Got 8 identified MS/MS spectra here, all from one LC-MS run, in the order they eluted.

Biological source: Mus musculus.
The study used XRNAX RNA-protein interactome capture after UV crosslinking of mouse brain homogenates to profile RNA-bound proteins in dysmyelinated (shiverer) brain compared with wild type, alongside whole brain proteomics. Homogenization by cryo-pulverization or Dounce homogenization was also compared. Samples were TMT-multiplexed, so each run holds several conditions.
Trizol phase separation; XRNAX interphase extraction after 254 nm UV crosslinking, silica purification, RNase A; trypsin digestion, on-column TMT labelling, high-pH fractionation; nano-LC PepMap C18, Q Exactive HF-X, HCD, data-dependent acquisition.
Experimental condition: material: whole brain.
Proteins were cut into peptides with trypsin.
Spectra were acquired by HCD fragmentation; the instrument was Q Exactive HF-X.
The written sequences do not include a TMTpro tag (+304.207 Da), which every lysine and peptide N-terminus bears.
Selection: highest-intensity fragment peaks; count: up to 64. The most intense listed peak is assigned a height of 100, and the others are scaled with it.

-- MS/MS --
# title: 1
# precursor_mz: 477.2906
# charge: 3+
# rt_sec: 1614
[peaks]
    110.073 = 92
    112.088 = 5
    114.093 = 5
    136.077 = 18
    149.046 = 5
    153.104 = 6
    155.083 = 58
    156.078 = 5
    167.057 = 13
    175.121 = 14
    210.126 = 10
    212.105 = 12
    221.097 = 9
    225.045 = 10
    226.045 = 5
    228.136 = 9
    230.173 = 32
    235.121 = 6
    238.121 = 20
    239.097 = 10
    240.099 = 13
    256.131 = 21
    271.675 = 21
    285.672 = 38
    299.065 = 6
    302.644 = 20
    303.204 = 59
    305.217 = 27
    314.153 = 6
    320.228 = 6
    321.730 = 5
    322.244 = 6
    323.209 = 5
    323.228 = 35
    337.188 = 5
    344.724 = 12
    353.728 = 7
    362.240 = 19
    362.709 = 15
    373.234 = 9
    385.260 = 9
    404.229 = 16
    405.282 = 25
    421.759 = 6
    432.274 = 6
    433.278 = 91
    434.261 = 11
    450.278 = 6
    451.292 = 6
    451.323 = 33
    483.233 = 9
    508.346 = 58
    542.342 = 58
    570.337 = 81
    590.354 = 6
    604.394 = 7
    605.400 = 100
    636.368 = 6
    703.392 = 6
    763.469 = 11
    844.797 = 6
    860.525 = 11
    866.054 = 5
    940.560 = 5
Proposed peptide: GAHPGTPGK (99%)
Molecular formula: C51[13C]14H106N14[15N]4O17
Calculated monoisotopic mass: 1428.8334 Da
Precursor error: +11.5 ppm
Ions assigned: 110.073 -> Imm-H | 155.083 -> int. PG | 235.121 -> int. HP | 238.121 -> int. PGT-H2O | 256.131 -> int. PGT | 285.672 -> b3²⁺ | 303.204 -> y3²⁺ | 305.217 -> tag ion | 344.724 -> y4-H2O²⁺ | 353.728 -> y4²⁺ | 362.240 -> b1 | 362.709 -> b5²⁺ | 373.234 -> y5-H2O²⁺ | 404.229 -> b6-H2O²⁺ | 405.282 -> a2 | 421.759 -> y6-H2O²⁺ | 433.278 -> b2 | 451.323 -> y1 | 508.346 -> y2 | 542.342 -> a3 | 570.337 -> b3 | 605.400 -> y3 | 763.469 -> y5 | 860.525 -> y6

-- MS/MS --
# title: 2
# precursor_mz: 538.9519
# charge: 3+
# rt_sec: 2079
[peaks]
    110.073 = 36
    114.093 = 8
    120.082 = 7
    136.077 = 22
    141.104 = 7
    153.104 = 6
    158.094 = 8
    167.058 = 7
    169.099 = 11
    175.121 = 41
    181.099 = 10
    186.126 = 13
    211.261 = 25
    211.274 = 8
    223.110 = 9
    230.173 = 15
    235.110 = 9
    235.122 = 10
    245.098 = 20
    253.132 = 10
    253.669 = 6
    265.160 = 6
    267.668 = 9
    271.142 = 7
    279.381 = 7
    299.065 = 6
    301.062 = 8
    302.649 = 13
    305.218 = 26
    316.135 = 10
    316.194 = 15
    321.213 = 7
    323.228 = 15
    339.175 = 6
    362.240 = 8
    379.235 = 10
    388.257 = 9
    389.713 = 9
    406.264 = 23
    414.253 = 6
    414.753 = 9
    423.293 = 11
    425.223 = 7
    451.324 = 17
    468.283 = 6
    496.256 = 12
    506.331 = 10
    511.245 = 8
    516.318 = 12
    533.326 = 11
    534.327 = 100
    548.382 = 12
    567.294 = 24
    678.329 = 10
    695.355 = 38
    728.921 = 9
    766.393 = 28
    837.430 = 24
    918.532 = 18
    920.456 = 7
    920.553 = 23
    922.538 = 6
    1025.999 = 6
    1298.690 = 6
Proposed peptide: TQPM(ox)AAQAASYR (99%)
Molecular formula: C62[13C]7H112N18[15N]2O22S
Calculated monoisotopic mass: 1613.8156 Da
Precursor error: +11.3 ppm
Ions assigned: 136.077 -> Imm-Y | 158.094 -> y1-NH3 | 175.121 -> y1 | 271.142 -> int. AAQ | 305.218 -> tag ion | 316.135 -> int. PM(ox)A | 339.175 -> y6-H2O²⁺ | 406.264 -> b1 | 425.223 -> y3 | 496.256 -> y4 | 506.331 -> a2 | 516.318 -> b2-H2O | 534.327 -> b2 | 567.294 -> y5 | 678.329 -> y6-NH3 | 695.355 -> y6 | 766.393 -> y7 | 837.430 -> y8

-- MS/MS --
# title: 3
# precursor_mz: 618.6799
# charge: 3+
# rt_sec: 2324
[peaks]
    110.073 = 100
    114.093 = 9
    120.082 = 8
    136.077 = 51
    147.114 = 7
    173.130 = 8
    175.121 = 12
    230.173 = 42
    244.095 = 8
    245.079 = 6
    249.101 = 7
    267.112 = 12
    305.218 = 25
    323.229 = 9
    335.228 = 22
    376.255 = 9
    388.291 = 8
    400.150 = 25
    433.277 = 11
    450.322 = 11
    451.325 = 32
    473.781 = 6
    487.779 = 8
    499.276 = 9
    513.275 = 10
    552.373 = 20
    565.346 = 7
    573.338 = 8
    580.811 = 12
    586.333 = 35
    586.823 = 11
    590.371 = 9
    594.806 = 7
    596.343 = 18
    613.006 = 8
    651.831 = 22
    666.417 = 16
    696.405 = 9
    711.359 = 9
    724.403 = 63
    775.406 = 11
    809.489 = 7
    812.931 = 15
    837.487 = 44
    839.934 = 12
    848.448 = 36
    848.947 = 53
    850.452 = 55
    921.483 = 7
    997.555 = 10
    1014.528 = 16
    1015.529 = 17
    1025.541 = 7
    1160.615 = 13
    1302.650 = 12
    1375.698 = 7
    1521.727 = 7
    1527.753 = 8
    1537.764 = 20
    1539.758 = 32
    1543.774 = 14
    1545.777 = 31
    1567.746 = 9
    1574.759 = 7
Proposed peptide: REFSGGSYNTK (90%)
Molecular formula: C69[13C]14H130N18[15N]4O25
Calculated monoisotopic mass: 1852.9929 Da
Precursor error: +13.5 ppm
Ions assigned: 120.082 -> Imm-F | 136.077 -> Imm-Y | 305.218 -> tag ion | 451.325 -> y1 | 513.275 -> b7²⁺ | 552.373 -> y2 | 573.338 -> b2-NH3 | 594.806 -> b8²⁺ | 613.006 -> precursor-NH3³⁺ | 651.831 -> b9²⁺ | 666.417 -> y3 | 921.483 -> b6-NH3 | 997.555 -> a7 | 1025.541 -> b7 | 1302.650 -> b9 | 1375.698 -> y10-H2O

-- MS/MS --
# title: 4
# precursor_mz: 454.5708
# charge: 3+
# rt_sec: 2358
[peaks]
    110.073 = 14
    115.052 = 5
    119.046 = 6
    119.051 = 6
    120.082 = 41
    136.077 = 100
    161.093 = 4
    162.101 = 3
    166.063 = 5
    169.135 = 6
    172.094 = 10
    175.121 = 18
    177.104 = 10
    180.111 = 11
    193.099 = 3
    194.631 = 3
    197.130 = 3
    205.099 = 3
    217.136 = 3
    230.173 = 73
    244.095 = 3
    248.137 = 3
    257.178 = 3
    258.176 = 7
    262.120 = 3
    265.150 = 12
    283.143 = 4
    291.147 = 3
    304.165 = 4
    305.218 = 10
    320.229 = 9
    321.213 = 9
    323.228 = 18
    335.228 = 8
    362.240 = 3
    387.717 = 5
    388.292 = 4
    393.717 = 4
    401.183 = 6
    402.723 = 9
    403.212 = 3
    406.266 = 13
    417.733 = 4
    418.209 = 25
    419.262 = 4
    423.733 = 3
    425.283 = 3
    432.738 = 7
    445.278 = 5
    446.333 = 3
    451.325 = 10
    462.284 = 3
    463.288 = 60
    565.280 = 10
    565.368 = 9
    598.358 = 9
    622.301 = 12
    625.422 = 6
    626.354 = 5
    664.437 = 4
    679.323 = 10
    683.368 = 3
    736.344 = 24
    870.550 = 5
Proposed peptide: TGYGGGFNER (99%)
Molecular formula: C53[13C]7H89N15[15N]2O19
Calculated monoisotopic mass: 1360.6696 Da
Precursor error: +15.4 ppm
Ions assigned: 115.052 -> int. GG | 120.082 -> Imm-F | 136.077 -> Imm-Y | 175.121 -> y1 | 177.104 -> int. GF-CO | 205.099 -> int. GF | 244.095 -> int. NE | 262.120 -> int. FN | 283.143 -> y4²⁺ | 304.165 -> y2 | 305.218 -> tag ion | 401.183 -> y3-NH3 | 406.266 -> b1 | 418.209 -> y3 | 445.278 -> b2-H2O | 463.288 -> b2 | 565.280 -> y4 | 598.358 -> a3 | 622.301 -> y5 | 626.354 -> b3 | 679.323 -> y6 | 736.344 -> y7

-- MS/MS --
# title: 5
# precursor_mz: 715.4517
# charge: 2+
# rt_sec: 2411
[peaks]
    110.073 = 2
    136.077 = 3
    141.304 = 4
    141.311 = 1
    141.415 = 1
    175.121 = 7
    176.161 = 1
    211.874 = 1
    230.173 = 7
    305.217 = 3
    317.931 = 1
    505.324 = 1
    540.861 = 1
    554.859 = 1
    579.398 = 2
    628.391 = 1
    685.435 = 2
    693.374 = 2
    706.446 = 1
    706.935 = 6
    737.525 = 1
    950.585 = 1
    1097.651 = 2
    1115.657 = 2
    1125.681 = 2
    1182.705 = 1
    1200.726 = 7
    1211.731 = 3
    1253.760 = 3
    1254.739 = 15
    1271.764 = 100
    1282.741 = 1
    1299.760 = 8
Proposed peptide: KGAGSVFR (90%)
Molecular formula: C52[13C]14H110N14[15N]4O16
Calculated monoisotopic mass: 1428.8698 Da
Precursor error: +13.3 ppm
Ions assigned: 175.121 -> y1 | 305.217 -> tag ion | 505.324 -> b5²⁺ | 554.859 -> b6²⁺ | 628.391 -> b7²⁺ | 693.374 -> y7 | 706.446 -> precursor-H2O²⁺ | 706.935 -> precursor-NH3²⁺ | 737.525 -> b1

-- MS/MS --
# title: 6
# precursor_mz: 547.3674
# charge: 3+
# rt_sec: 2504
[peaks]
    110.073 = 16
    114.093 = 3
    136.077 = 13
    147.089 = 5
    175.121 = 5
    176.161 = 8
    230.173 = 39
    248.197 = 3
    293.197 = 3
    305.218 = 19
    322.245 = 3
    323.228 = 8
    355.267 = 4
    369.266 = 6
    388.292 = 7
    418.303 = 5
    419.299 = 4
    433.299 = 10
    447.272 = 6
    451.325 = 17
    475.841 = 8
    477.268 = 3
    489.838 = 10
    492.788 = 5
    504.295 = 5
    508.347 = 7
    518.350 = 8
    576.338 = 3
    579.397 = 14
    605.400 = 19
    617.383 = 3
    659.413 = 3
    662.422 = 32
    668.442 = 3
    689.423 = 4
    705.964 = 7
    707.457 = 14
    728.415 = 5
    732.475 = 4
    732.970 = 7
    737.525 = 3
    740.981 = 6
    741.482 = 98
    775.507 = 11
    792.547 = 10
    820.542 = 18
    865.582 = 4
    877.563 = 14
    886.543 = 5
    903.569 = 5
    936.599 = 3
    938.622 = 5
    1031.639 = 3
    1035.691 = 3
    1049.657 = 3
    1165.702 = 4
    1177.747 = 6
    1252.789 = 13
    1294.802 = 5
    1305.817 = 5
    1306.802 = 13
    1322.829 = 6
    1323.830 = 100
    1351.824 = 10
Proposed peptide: KQLGPGK (99%)
Molecular formula: C56[13C]21H133N13[15N]6O18
Calculated monoisotopic mass: 1639.0603 Da
Precursor error: +12.2 ppm
Ions assigned: 305.218 -> tag ion | 369.266 -> b1²⁺ | 433.299 -> b2²⁺ | 451.325 -> y1 | 489.838 -> b3²⁺ | 508.347 -> y2 | 518.350 -> b4²⁺ | 605.400 -> y3 | 662.422 -> y4 | 737.525 -> b1 | 775.507 -> y5 | 820.542 -> precursor²⁺ | 865.582 -> b2 | 886.543 -> y6-NH3 | 903.569 -> y6 | 1035.691 -> b4

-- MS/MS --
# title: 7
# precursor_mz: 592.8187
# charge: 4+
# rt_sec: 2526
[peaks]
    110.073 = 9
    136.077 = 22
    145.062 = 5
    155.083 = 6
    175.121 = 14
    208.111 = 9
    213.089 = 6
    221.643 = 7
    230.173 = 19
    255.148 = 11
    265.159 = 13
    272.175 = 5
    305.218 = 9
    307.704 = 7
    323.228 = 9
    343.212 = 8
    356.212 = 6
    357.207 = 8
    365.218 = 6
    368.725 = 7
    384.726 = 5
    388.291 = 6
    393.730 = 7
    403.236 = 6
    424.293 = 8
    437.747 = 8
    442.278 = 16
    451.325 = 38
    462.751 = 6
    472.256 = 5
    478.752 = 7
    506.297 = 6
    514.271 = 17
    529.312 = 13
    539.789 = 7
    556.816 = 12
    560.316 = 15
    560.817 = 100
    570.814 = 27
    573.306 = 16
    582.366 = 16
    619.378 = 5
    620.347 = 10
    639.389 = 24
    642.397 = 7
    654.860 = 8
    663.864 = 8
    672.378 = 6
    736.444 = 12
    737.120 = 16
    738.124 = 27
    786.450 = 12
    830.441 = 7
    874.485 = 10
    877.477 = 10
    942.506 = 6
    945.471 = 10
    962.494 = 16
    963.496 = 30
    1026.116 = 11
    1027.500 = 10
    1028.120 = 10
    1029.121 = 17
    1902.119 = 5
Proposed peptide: HRDGGEALVSPDGTVTEAPR (99%)
Molecular formula: C93[13C]7H163N29[15N]2O35
Calculated monoisotopic mass: 2367.2103 Da
Precursor error: +14.9 ppm
Ions assigned: 110.073 -> Imm-H | 175.121 -> y1 | 221.643 -> b1²⁺ | 255.148 -> y2-NH3 | 272.175 -> y2 | 305.218 -> tag ion | 343.212 -> y3 | 357.207 -> b3²⁺ | 442.278 -> b1 | 472.256 -> y4 | 478.752 -> b6²⁺ | 514.271 -> b7²⁺ | 570.814 -> b8²⁺ | 573.306 -> y5 | 620.347 -> b9²⁺ | 654.860 -> b10-H2O²⁺ | 663.864 -> b10²⁺ | 672.378 -> y6 | 830.441 -> y8 | 945.471 -> y9

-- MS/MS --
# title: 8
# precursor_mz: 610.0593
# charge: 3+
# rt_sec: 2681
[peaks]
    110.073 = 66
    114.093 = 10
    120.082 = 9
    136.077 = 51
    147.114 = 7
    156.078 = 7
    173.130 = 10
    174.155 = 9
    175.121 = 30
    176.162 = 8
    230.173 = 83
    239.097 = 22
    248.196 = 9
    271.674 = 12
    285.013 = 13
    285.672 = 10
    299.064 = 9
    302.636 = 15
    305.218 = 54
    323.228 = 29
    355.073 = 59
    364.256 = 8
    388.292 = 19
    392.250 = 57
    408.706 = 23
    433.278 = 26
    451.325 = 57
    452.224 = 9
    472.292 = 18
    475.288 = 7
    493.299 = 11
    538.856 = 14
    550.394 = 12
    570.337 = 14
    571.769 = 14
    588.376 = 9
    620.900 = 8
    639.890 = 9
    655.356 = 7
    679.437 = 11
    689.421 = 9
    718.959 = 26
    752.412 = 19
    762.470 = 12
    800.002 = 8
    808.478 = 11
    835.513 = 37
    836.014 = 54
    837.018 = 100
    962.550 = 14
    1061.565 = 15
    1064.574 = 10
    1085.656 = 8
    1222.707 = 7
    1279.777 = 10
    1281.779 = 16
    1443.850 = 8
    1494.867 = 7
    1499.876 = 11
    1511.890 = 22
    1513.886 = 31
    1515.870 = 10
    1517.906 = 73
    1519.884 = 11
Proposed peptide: SPVKEEVK (99%)
Molecular formula: C64[13C]21H145N13[15N]6O23
Calculated monoisotopic mass: 1827.1287 Da
Precursor error: +14.9 ppm
Ions assigned: 305.218 -> tag ion | 364.256 -> a1 | 392.250 -> b1 | 451.325 -> y1 | 550.394 -> y2 | 588.376 -> b3 | 620.900 -> y5²⁺ | 639.890 -> b6²⁺ | 679.437 -> y3 | 689.421 -> b7²⁺ | 718.959 -> y7²⁺ | 808.478 -> y4